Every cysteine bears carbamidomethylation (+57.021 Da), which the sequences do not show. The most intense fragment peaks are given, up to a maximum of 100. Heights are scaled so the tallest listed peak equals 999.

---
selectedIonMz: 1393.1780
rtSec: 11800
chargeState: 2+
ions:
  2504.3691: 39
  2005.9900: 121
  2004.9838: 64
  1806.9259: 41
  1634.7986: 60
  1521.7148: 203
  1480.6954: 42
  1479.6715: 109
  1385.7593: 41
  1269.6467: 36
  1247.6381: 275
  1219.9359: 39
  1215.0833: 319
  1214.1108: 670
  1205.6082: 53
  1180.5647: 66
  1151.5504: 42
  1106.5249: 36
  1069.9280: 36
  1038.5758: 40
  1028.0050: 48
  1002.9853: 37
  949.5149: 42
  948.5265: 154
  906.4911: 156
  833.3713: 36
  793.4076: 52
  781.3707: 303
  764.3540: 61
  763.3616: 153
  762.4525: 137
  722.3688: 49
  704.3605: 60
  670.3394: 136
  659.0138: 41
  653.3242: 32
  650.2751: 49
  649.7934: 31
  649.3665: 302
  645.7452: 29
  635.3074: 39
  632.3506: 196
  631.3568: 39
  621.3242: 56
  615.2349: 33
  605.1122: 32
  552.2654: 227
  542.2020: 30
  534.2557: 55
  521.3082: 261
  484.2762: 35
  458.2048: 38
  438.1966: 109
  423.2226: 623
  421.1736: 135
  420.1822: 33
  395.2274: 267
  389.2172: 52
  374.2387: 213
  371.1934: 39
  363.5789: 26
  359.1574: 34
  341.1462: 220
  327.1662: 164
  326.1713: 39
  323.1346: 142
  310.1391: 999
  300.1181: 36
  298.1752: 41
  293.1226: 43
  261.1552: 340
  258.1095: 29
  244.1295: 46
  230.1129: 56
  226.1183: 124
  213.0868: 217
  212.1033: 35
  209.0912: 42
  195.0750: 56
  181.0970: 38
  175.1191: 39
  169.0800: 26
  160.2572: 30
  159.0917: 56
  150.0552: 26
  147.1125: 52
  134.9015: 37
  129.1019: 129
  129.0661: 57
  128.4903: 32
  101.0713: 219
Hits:
#1 ETQPPDLPTTALGGCPSDWIQFLNK | secure, 99%
Modifications: only the fixed ones
Elemental formula: C124H189N31O40S
Theoretical neutral mass: 2784.3429 Da
Precursor error: -0.5 ppm
Intensity explained: 66%
Bond coverage: 12 of 24
Species: Homo sapiens
Precursor neutral mass: 2784.341 Da
Stretches of unproven order: E1-Q3, P4-L7, P8-A11, G13-C15, P16-D18
Ions assigned: y1 147.11; y2 261.16; y3 374.24; y4 521.31; y5 649.37; y6 762.45; y7 948.53; y10 1247.64; y13 1521.71; y14 1634.80; y18 2004.98; y18++ 1002.99; y22++ 1214.11; b3 359.16; b7 781.37; b11 1151.55; y1-H2O 129.10; y2-NH3 244.13; b2-H2O 213.09; b3-H2O 341.15; b4-H2O 438.20; b6-H2O 650.28; b7-H2O 763.36; int. TQ-H2O 212.10; int. QP 226.12; int. TQ 230.11; int. PSD 300.12; int. PPD 310.14; int. PDL 326.17; int. TQP 327.17; int. PTTA 371.19; int. IQF 389.22; int. PPDL 423.22; int. PTTAL 484.28; int. PPDLPT 621.32; Imm-Q 101.07; Imm-W 159.09; y18 isotope 2005.99

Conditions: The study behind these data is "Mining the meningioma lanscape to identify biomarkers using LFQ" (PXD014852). The sample under study is from Homo sapiens. Snap-frozen tissue washed in PBS, lysed in 8 M urea with sonication, trypsin digested, C18 cleanup; 1 µg peptides on nano-LC Q Exactive, 240 min gradient, label-free DDA. Conditions of this sample: material: brain tumor tissue; clinical group: meningioma. Proteolysis: trypsin. Mass spectrometer Q Exactive, fragmentation HCD.